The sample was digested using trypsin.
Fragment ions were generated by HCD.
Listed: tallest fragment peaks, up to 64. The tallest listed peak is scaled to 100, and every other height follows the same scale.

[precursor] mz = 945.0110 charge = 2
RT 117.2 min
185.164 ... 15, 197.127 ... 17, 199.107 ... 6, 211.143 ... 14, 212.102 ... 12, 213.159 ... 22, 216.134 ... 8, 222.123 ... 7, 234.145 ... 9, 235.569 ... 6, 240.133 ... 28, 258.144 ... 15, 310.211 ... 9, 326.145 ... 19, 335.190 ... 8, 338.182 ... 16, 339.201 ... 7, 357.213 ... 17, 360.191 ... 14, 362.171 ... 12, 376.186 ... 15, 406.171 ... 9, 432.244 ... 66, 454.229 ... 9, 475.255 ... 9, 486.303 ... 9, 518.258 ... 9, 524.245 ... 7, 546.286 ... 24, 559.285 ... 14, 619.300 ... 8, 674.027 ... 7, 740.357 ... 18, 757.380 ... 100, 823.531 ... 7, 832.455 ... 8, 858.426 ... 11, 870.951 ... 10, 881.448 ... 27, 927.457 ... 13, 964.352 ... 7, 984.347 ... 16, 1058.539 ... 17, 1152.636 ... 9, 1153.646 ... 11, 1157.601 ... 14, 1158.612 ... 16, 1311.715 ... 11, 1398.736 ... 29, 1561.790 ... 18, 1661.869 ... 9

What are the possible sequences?
1) EKVDFIVLSTPNNPTSK, 0.90

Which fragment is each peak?
internal IV-CO (185.16), internal TP (199.11), internal PN (212.10), internal IV (213.16), y2-H2O (216.13), y2 (234.15), b2-H2O (240.13), b2 (258.14), internal PNN (326.15), y3 (335.19), b3-H2O (339.20), b3 (357.21), internal VDF (362.17), internal DFI (376.19), y4 (432.24), b4-H2O (454.23), internal VDFI (475.26), internal PNNPT (524.25), y5 (546.29), b5 (619.30), y7-NH3 (740.36), y7 (757.38), y8 (858.43), y9-H2O (927.46), y10 (1058.54), y11 (1157.60), y11 M+1 (1158.61)

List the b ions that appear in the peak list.
b2, b3 and b5.

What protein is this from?
Histidinol-phosphate aminotransferase (hisC, Q8KD01), residues 144 to 160.

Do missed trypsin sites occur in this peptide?
The sequence shows 1: after K2.